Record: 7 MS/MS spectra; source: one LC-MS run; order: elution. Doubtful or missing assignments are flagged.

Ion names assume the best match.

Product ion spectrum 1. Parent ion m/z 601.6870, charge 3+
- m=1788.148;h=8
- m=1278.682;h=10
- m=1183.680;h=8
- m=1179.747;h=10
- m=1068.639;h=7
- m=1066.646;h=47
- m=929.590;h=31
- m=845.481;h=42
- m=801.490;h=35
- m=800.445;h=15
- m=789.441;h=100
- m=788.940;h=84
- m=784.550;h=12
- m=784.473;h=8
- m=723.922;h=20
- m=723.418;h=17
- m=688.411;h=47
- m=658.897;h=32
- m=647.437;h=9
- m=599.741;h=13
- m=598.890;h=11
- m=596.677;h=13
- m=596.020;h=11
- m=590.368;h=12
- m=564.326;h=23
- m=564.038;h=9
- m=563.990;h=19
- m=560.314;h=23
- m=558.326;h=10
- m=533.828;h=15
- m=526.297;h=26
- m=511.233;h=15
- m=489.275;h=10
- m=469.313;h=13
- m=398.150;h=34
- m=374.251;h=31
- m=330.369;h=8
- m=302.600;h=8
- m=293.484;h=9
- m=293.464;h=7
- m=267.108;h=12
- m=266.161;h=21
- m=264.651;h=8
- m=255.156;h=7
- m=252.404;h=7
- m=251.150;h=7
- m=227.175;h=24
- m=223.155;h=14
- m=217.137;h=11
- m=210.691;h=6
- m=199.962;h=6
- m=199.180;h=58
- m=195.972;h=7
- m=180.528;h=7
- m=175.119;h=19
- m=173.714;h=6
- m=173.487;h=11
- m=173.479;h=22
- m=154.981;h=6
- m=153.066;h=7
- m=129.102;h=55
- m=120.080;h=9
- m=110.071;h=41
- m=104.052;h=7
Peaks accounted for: 104.05 = immonium M, 110.07 = immonium H, 175.12 = y1+, 199.18 = a2+, 223.16 = int(HI-CO), 227.18 = b2+, 251.15 = int(HI), 266.16 = int(HK), 267.11 = int(EH), 374.25 = y3+, 398.15 = int(MEH), 489.28 = y4+, 511.23 = int(LMEH), 526.30 = y13+++, 533.83 = y9++, 558.33 = b9++, 560.31 = y5+, 563.99 = y14+++, 564.33 = y14+++ 13C, 590.37 = y10++, 658.90 = y11++, 688.41 = y6+, 723.42 = y12++, 723.92 = y12++ 13C, 784.47 = y7-NH3+, 788.94 = y13++, 789.44 = y13++ 13C, 801.49 = y7+, 845.48 = y14++, 929.59 = y8+, 1066.65 = y9+
ID: ILMEHIHKLKADKAR [confident]
Elemental formula: C80H139N25O20S | Matched intensity: 71% | Source protein: Large ribosomal subunit protein eL19 (RPL19, P84098) | Location: 137-151 | Precursor neutral mass: 1802.039 Da

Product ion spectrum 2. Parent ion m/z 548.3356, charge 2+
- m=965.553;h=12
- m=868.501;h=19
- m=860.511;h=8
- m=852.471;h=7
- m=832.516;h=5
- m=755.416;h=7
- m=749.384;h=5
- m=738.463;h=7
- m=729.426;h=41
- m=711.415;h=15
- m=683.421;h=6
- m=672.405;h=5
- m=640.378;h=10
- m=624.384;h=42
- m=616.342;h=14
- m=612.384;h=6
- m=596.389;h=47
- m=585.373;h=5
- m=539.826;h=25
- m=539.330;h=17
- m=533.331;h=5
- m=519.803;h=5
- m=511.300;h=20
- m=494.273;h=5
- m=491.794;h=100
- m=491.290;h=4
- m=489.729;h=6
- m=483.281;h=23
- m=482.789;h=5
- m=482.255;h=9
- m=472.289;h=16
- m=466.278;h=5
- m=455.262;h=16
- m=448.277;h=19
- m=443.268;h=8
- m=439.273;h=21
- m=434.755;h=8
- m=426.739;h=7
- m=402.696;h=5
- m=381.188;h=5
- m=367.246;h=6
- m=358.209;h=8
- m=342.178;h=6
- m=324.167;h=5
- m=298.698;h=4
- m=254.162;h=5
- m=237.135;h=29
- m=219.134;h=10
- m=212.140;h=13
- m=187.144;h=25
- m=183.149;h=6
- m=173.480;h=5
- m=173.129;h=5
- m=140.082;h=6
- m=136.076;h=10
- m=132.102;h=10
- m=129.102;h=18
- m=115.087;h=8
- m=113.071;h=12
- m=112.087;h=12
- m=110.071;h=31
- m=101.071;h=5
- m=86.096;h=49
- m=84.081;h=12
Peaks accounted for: 86.10 = immonium L/I, 112.09 = immonium R-NH3, 132.10 = y1+, 183.15 = a2+, 219.13 = y2+, 254.16 = int(PR), 358.21 = y3-NH3+, 367.25 = b3+, 434.76 = y8-NH3++, 439.27 = b8++, 443.27 = y8++, 455.26 = y4-NH3+, 472.29 = y4+, 482.79 = b9++, 483.28 = y9-NH3++, 491.79 = y9++, 494.27 = b5-NH3+, 511.30 = b5+, 539.33 = prec-H2O++, 539.83 = prec-NH3++, 585.37 = y5+, 596.39 = a6+, 624.38 = b6+, 672.41 = y6+, 711.42 = y7-H2O+, 729.43 = y7+, 860.51 = b8-NH3+, 868.50 = y8-NH3+, 965.55 = y9-NH3+
ID: LPRGSIPRSL [confident]
Elemental formula: C48H86N16O13 | Matched intensity: 63% | Source protein: DNA replication licensing factor MCM6 (MCM6, Q14566) | Location: 215-224 | Precursor neutral mass: 1094.657 Da

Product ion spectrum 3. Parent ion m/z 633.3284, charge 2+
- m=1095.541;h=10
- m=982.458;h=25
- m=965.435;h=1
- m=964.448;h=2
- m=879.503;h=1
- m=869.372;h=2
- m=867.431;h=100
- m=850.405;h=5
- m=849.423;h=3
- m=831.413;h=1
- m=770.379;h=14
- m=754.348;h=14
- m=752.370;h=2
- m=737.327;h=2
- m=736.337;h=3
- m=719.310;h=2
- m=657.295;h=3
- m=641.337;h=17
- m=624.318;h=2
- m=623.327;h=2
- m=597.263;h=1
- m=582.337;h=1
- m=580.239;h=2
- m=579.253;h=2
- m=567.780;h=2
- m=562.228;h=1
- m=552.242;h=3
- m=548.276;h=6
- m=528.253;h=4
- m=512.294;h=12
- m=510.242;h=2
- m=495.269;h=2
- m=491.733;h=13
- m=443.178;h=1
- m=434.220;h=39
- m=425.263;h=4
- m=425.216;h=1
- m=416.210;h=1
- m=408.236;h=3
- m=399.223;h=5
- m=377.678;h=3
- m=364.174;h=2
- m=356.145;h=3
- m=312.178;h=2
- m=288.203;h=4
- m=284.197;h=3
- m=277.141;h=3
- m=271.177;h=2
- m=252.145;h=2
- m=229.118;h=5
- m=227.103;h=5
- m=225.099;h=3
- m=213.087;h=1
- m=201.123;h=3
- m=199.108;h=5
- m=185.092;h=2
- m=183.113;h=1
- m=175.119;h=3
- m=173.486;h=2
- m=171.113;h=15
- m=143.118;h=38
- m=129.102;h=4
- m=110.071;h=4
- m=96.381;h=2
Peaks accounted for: 110.07 = immonium H, 143.12 = a2+, 171.11 = b2+, 185.09 = int(DP-CO), 199.11 = int(PE-CO), 201.12 = int(ID-CO), 213.09 = int(DP), 225.10 = int(SH), 227.10 = int(PE), 229.12 = int(ID), 271.18 = y2-NH3+, 284.20 = b3+, 288.20 = y2+, 356.15 = int(PEE), 399.22 = b4+, 408.24 = y3-NH3+, 425.22 = y7-H2O++, 425.26 = y3+, 434.22 = y7++, 443.18 = int(PEES), 491.73 = y8++, 495.27 = y4-NH3+, 510.24 = int(ESHR), 512.29 = y4+, 548.28 = y9++, 567.78 = b10++, 580.24 = int(PEESH), 623.33 = y5-H2O+, 624.32 = prec-H2O++, 641.34 = y5+, 736.34 = int(PEESHR), 752.37 = y6-H2O+, 770.38 = y6+, 849.42 = y7-H2O+, 850.41 = y7-NH3+, 867.43 = y7+, 964.45 = y8-H2O+, 965.44 = y8-NH3+, 982.46 = y8+, 1095.54 = y9+
ID: GIIDPEESHRL [confident]
Elemental formula: C54H88N16O19 | Matched intensity: 86% | Source protein: Plectin (PLEC, Q15149) | Location: 4188-4198 | Precursor neutral mass: 1264.642 Da

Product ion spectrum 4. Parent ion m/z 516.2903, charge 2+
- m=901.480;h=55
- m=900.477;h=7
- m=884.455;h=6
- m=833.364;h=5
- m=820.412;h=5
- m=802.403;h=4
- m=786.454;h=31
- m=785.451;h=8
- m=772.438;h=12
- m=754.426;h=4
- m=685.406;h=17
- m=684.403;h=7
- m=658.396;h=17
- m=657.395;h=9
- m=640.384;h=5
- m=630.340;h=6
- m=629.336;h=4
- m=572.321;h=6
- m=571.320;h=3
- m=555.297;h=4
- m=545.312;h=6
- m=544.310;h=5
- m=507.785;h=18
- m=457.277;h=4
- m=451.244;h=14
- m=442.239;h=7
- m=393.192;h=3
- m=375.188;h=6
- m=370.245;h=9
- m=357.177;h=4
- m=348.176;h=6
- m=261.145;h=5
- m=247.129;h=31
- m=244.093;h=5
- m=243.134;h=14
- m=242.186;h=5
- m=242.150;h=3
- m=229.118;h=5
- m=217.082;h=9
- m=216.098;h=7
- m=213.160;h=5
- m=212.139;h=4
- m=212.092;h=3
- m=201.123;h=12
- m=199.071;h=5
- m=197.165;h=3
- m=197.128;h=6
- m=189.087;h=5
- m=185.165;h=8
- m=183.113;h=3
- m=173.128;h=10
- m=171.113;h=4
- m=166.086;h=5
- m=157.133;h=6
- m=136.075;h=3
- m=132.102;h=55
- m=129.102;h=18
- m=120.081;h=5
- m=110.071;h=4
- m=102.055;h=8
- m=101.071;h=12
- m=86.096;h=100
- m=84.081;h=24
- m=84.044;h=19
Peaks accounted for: 84.04 = immonium Q-NH3, 84.08 = immonium K-NH3, 86.10 = immonium L/I, 101.07 = immonium Q, 132.10 = y1+, 229.12 = y2-H2O+, 242.19 = b2+, 247.13 = y2+, 357.18 = y3-H2O+, 370.25 = b3+, 375.19 = y3+, 457.28 = b4+, 544.31 = b5+, 657.40 = b6+, 785.45 = b7+, 900.48 = b8+
ID: KLQSSIQDL [confident]
Elemental formula: C44H78N12O16 | Matched intensity: 43% | Source protein: Condensin-2 complex subunit G2 (NCAPG2, Q86XI2) | Location: 139-147 | Precursor neutral mass: 1030.566 Da

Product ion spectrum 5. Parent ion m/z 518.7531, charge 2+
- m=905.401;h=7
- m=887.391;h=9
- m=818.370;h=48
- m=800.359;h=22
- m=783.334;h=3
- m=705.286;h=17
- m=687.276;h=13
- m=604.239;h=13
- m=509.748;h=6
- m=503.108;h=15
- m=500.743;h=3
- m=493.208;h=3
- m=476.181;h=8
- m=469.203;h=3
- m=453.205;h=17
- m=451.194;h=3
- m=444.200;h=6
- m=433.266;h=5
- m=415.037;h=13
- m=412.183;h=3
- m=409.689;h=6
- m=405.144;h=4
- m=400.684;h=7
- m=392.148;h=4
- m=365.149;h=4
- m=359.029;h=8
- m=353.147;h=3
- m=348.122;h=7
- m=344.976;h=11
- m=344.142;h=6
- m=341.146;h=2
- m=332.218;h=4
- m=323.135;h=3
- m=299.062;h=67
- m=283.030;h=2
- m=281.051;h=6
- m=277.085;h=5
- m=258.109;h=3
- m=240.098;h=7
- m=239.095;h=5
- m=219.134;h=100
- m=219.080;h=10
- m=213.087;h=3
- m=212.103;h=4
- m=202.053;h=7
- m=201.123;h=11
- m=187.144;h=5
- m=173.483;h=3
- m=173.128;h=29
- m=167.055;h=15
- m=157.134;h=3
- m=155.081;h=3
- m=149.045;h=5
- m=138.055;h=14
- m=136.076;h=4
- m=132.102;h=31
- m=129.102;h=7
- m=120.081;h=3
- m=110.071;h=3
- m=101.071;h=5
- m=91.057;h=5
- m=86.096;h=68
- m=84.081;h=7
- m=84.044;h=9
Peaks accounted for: 84.04 = immonium E-H2O, 86.10 = immonium L/I, 101.07 = immonium Q, 132.10 = y1+, 155.08 = b2-CH4SO+, 201.12 = y2-H2O+, 219.08 = b2+, 219.13 = y2+, 240.10 = int(EQ-H2O), 258.11 = int(EQ), 277.09 = int(M[+15.9949]E), 332.22 = y3+, 348.12 = b3+, 405.14 = int(M[+15.9949]EQ), 412.18 = b4-CH4SO+, 433.27 = y4+, 476.18 = b4+, 509.75 = prec-H2O++, 604.24 = b5+, 687.28 = b6-H2O+, 705.29 = b6+, 800.36 = b7-H2O+, 818.37 = b7+, 887.39 = b8-H2O+, 905.40 = b8+
ID: AM[+15.9949]EQQTISI [confident]
Elemental formula: C42H73N11O17S | Matched intensity: 57% | Precursor neutral mass: 1035.492 Da

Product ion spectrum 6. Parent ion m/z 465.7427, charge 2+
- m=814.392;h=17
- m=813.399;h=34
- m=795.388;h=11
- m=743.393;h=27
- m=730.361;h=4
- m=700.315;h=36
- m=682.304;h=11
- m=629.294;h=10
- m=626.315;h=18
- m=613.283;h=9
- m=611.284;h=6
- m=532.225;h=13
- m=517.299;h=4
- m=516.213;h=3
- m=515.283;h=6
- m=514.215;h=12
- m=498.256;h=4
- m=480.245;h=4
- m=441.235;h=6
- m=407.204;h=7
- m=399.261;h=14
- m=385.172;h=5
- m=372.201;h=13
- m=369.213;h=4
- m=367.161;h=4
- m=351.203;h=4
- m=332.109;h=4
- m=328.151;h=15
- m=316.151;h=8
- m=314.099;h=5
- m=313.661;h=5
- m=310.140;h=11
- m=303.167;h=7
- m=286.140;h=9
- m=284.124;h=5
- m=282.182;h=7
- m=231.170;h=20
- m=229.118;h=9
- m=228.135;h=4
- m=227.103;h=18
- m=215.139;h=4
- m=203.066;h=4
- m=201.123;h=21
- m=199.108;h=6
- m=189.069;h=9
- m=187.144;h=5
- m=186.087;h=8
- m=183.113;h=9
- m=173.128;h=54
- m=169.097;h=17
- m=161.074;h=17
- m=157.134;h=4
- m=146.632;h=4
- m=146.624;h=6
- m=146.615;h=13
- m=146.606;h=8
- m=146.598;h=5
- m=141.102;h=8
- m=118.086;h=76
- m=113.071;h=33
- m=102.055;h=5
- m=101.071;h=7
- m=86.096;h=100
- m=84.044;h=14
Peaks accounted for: 84.04 = immonium E-H2O, 86.10 = immonium L/I, 102.06 = immonium E, 118.09 = y1+, 141.10 = int(PA-CO), 169.10 = int(PA), 173.13 = a2+, 183.11 = b2-H2O+, 199.11 = int(EP-CO), 201.12 = b2+, 203.07 = int(DS), 227.10 = int(EP), 229.12 = int(ID), 231.17 = y2+, 282.18 = int(PAL), 314.10 = int(DSE-H2O), 316.15 = b3+, 332.11 = int(DSE), 385.17 = b4-H2O+, 399.26 = y4+, 514.22 = b5-H2O+, 532.23 = b5+, 682.30 = b7-H2O+, 700.32 = b7+, 730.36 = y7+, 795.39 = b8-H2O+, 813.40 = b8+
ID: SIDSEPALV [fairly confident]
Elemental formula: C40H67N9O16 | Matched intensity: 61% | Precursor neutral mass: 929.471 Da
Likely also present: GMPETLGQV (2+, m/z 466.23): 189.07 = b2+, 303.17 = y3+, 516.21 = b5+, 517.30 = y5+, 629.29 = b6+, 743.39 = y7+

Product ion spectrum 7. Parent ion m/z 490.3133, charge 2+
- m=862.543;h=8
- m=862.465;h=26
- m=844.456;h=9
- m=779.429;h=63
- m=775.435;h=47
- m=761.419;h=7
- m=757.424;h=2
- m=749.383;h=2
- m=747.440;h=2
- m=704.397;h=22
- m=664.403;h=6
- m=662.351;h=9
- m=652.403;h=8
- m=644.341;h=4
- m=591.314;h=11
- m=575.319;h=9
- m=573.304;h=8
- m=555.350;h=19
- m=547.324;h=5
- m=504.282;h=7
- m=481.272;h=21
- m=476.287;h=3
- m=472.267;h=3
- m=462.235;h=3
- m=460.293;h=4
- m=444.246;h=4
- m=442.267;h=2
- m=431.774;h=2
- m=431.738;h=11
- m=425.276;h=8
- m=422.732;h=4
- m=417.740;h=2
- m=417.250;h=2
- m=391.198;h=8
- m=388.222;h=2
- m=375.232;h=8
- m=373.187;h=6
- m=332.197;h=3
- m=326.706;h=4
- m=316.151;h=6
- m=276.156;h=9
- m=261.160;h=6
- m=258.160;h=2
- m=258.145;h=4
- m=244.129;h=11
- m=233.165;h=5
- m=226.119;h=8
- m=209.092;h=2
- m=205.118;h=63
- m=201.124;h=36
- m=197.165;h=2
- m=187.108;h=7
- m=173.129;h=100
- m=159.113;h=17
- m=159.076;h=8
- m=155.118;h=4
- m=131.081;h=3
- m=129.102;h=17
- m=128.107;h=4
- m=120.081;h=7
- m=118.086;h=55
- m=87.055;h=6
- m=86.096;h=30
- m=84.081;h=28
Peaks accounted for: 84.08 = immonium K-NH3, 86.10 = immonium L/I, 118.09 = y1+, 326.71 = b6++, 375.23 = b7++, 425.28 = y4+, 431.77 = b8++, 442.27 = b4+, 555.35 = b5+, 652.40 = b6+, 862.54 = b8+
ID: KALELPPLV [leaning]
Precursor neutral mass: 978.612 Da
Likely also present: SLDKFLASV (2+, m/z 490.28): 201.12 = b2+, 205.12 = y2+, 276.16 = y3+, 316.15 = b3+, 444.25 = b4+, 591.31 = b5+, 664.40 = y6+, 704.40 = b6+, 775.44 = b7+, 779.43 = y7+, 862.47 = b8+

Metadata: The biological material was derived from Homo sapiens. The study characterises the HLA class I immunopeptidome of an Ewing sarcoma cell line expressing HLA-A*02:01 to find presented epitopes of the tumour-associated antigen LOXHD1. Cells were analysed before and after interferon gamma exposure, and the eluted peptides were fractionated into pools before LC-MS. Conditions of this sample: run type: fraction series; strain: SK-N-MC expressing HLA-A*02:01; material: cells; health: Ewing sarcoma; treatment: interferon gamma; dose: 100 IU/mL; time: 24 h; extract: HLA class I peptides (bb7.2 immunoprecipitation); fraction: 7. These peptides were analyzed without prior protease digestion. Fragmentation was carried out by HCD, with Orbitrap Fusion as the instrument.